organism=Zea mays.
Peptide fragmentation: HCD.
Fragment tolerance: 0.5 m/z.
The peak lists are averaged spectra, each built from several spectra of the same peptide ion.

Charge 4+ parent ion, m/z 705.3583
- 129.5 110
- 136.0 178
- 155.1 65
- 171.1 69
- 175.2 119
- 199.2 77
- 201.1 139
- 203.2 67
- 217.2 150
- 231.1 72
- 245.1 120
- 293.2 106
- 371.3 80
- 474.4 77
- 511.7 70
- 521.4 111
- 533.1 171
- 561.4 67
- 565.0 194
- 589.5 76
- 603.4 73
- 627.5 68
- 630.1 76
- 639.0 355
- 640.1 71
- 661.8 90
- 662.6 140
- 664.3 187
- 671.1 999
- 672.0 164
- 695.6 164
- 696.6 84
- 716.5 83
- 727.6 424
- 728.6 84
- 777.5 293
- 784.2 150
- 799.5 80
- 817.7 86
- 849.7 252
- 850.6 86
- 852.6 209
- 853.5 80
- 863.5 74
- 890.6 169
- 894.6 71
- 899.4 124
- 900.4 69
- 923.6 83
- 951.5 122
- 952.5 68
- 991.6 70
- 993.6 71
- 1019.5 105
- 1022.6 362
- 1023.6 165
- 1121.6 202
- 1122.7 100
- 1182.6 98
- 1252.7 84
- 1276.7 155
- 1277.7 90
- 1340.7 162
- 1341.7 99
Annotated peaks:
- y1, 175.2
- y4, 474.4
- y5, 603.4
- y6, 716.5
- y7, 863.5
- y8, 991.6
- y9(2+), 565.0
- y11, 1340.7
- y11(2+), 671.1
- y12(2+), 727.6
- y13(2+), 784.2
- y14(2+), 849.7
- y15(2+), 899.4
- b8, 852.6
- b9, 951.5
- b10, 1022.6
- b11, 1121.6
- b11(2+), 561.4
- b12, 1252.7
- a9, 923.6
- b8+i, 853.5
- b9+i, 952.5
- b10+i, 1023.6
- b11+i, 1122.7
- y11+i, 1341.7
Top hit: KPVGPEDEVAVMIIPDHQM(ox)LEAVER
Posterior probability: 0.99
Modifications: oxidation on M19
Share of listed intensity explained: 50%